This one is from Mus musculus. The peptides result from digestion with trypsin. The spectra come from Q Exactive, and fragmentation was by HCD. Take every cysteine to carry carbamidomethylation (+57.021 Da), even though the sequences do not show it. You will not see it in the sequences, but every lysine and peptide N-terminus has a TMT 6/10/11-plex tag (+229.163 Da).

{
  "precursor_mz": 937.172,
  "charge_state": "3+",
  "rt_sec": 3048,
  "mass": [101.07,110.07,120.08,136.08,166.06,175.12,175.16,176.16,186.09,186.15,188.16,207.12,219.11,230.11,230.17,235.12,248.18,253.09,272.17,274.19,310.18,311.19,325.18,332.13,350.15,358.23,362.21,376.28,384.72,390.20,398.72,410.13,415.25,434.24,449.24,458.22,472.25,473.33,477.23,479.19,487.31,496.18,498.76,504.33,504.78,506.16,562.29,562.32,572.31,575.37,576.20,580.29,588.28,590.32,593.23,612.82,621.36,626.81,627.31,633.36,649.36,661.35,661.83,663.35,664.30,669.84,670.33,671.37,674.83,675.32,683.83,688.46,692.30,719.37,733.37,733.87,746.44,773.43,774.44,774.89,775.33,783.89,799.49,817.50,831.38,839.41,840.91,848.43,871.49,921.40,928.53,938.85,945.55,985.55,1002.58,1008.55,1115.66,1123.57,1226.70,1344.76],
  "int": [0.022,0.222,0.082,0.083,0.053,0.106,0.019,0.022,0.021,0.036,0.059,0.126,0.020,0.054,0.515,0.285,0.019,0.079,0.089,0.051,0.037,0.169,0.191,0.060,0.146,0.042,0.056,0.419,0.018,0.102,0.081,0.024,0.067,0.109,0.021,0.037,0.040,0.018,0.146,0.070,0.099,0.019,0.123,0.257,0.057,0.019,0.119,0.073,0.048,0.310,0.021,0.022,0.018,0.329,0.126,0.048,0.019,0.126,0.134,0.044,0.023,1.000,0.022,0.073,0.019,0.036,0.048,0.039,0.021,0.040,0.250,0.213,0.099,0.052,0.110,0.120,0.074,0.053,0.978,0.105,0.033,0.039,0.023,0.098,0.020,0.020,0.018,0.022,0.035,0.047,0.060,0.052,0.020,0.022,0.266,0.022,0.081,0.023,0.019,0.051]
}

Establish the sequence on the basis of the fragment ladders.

For precursor m/z 937.172 and charge 3+: neutral mass 2808.494 Da.

y ladder as read from the C-terminus, with water plus a proton (19.018) as the base:
y1 376.28: +357.26 = K(+229.16)
y2 504.33: +128.05 = Q
y3 575.37: +71.04 = A
y4 688.46: +113.09 = L/I
y5 817.50: +129.04 = E
y6 945.55: +128.05 = Q
y7 1002.58: +57.03 = G
y8 1115.66: +113.08 = L/I
y10 1344.76: +229.10 = possibly Q + T
Delta mass, final y ion to intact peptide (MH+): 1464.74 = residues not identified by this step

b ladder (N-terminus first), start = proton (1.007):
b1 390.20: +389.19 = C(+57.02) with the terminal +229.16
b2 477.23: +87.03 = S
b3 590.32: +113.09 = L/I
b4 661.35: +71.03 = A
b5 774.44: +113.09 = L/I
b6 871.49: +97.05 = P
b7 1008.55: +137.06 = H
b8 1123.57: +115.02 = D

Across the two ladders, b 1123.57 to the complement of y 1344.76: 342.18 = possibly R + W

What the steps support is CSLALPHD(342.18 Da)(229.10 Da)LGQELAQK; they leave the rest open. Mass does not tell L from I, so L stands for either.

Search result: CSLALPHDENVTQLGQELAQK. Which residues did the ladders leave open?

Gap 342.18 -> ENV (342.154)
Gap 229.10 -> TQ (229.106)
The whole peptide comes to 2808.485 Da, against 2808.494 measured.

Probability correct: 99%
Identified fragments: immonium Q = 101.07, immonium H = 110.07, GQ internal = 186.09, PH-28 internal = 207.12, TQ internal = 230.11, tag ion = 230.17, PH internal = 235.12, HD internal = 253.09, PHD internal = 350.15, a1 = 362.21, y1 = 376.28, b1 = 390.20, a2 = 449.24, b2 = 477.23, PHDE internal = 479.19, y2-17 = 487.31, HDEN internal = 496.18, y2 = 504.33, b7^2+ = 504.78, a3 = 562.32, b3-18 = 572.31, y3 = 575.37, b3 = 590.32, PHDEN internal = 593.23, b9^2+ = 626.81, b9^2+ iso1 = 627.31, a4 = 633.36, b4 = 661.35, b10-18^2+ = 674.83, b10-17^2+ = 675.32, b10^2+ = 683.83, y4 = 688.46, PHDENV internal = 692.30, b11^2+ = 733.37, b11^2+ iso1 = 733.87, a5 = 746.44, b5 = 774.44, b12-18^2+ = 774.89, b12^2+ = 783.89, y5-18 = 799.49, y5 = 817.50, b13-17^2+ = 839.41, b6 = 871.49, y6-17 = 928.53, y6 = 945.55, y7-17 = 985.55, y7 = 1002.58, b7 = 1008.55, y8 = 1115.66, b8 = 1123.57, y9-17 = 1226.70, y10 = 1344.76